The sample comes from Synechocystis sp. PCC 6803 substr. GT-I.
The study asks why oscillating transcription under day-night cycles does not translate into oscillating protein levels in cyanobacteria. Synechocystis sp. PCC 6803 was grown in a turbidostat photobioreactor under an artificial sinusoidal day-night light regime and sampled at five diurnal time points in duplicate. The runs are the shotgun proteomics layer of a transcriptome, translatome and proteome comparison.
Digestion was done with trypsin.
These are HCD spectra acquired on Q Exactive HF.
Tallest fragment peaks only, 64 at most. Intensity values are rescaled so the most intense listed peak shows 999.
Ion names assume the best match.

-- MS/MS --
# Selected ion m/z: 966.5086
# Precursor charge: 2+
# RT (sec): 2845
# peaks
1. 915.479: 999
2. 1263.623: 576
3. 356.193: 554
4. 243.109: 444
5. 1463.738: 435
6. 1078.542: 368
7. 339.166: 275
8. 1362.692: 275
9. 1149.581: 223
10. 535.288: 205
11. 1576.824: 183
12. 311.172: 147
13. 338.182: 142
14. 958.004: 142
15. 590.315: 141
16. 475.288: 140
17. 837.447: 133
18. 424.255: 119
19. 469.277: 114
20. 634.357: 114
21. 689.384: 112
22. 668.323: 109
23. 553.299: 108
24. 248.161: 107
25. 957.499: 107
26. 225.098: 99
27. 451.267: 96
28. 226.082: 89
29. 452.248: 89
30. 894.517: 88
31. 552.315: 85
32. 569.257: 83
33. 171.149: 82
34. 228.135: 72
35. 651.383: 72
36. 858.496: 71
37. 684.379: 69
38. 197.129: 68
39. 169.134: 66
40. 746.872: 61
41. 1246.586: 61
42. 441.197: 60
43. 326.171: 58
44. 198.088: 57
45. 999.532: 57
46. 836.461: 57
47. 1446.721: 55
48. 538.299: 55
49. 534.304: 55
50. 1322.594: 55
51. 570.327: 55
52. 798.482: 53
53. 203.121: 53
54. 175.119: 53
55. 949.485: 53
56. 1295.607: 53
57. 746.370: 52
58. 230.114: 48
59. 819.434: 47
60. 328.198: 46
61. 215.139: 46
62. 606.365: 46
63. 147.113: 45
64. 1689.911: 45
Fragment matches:
147.113: y1
197.129: LT-H2O internal
215.139: LT internal
225.098: b2-H2O
226.082: b2-NH3
228.135: NL internal
243.109: b2
248.161: y2
326.171: PEV internal
328.198: a3
338.182: b3-H2O
339.166: b3-NH3
356.193: b3
441.197: PEVD internal
451.267: b4-H2O
452.248: b4-NH3
469.277: b4
475.288: y4
552.315: b5-H2O
553.299: b5-NH3
569.257: PEVDQ internal
570.327: b5
590.315: y5
651.383: b6-H2O
668.323: PEVDQV internal
689.384: y6
836.461: b8-H2O
837.447: b8-NH3
915.479: y8
957.499: precursor-H2O++
958.004: precursor-NH3++
999.532: b9-H2O
1078.542: y9
1149.581: y10
1246.586: y11-NH3
1263.623: y11
1362.692: y12
1446.721: y13-NH3
1463.738: y13
1576.824: y14
1689.911: y15
Potential peptides:
1. QNLLTVNAYPEVDQVTK (confidence 0.99)
Mods: none; Precursor mass error: +1.4 ppm; Cleavages seen: 13 of 16; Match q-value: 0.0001; Protein: Adenylate kinase 2 (adk2, P72641); Protein's organism: Synechocystis sp.; Observed mass: 1931.003 Da